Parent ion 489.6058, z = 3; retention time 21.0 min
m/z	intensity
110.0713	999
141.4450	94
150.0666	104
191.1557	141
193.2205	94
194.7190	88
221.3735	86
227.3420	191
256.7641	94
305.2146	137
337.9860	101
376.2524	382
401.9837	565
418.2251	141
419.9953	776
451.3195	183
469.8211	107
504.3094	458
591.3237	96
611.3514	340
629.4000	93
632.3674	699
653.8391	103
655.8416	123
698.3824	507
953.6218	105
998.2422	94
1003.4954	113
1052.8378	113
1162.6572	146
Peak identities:
- imm H, 110.07
- tag ion, 305.21
- b1, 376.25
- y4++, 418.23
- y1, 451.32
- b2, 504.31
- y2, 611.35
- b3, 632.37
- y3, 698.38
Peptide: [TMTpro]-AQQHSC[Carbamidomethyl]K[TMTpro] - almost certain, 99%
Elemental formula: C49[13C]14H105N15[15N]4O18S | Error: -0.1 ppm | Explained intensity: 53% | Bonds covered: 6 of 6 | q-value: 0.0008 | From protein: Pituitary adenylate cyclase-activating polypeptide type I receptor (Adcyap1r1, P32215) | Location: 389-395 | Taxon: Rattus norvegicus | Observed mass: 1465.796 Da | Residues whose order the peaks leave open: none

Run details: The sample is from Rattus norvegicus. Recorded for this sample: material: hippocampus; time: aged (70 weeks old at start); tmt mix: ethanol gavage and water gavage rats; fraction: 4. The enzyme used for digestion was trypsin. Measured on Q Exactive HF.